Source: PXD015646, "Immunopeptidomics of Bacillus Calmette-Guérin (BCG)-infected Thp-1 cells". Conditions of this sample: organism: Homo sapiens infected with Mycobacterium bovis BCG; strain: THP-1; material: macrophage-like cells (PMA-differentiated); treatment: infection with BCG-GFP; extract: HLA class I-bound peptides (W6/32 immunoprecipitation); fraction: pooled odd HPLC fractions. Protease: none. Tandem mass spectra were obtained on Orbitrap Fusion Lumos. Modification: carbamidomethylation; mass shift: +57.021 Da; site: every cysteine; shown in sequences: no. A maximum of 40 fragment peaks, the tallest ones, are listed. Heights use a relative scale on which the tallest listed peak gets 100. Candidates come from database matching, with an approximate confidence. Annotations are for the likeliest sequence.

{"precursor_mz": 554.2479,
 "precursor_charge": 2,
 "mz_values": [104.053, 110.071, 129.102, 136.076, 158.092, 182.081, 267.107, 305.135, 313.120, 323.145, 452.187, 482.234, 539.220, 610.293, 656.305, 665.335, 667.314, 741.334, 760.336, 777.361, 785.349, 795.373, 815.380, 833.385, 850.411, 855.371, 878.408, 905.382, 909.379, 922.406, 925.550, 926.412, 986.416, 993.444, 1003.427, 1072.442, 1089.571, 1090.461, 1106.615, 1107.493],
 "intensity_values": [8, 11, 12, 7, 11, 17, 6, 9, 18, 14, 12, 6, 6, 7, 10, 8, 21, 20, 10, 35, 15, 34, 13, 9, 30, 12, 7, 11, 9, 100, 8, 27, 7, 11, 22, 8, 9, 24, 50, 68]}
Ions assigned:
182.081 y1
313.120 y2
656.305 y5
785.349 y6
922.406 y7
993.444 y8
323.145 b3
452.187 b4
539.220 b5
667.314 b6
795.373 b7
926.412 b8
905.382 y7-NH3
305.135 b3-H2O
777.361 b7-H2O
909.379 b8-NH3
158.092 a2
1107.493 parent
267.107 internal-HE
482.234 internal-HESK
104.053 imm(M)
110.071 imm(H)
136.076 imm(Y)
Rank 1: NAHESKQMY (prob. 99%)
Chemical formula: C46H70N14O16S
Error: -0.2 ppm
Matched intensity: 65%
Bonds covered: 8 of 8
Protein: Synaptogyrin-2 (SYNGR2, O43760)
Measured neutral mass: 1106.481 Da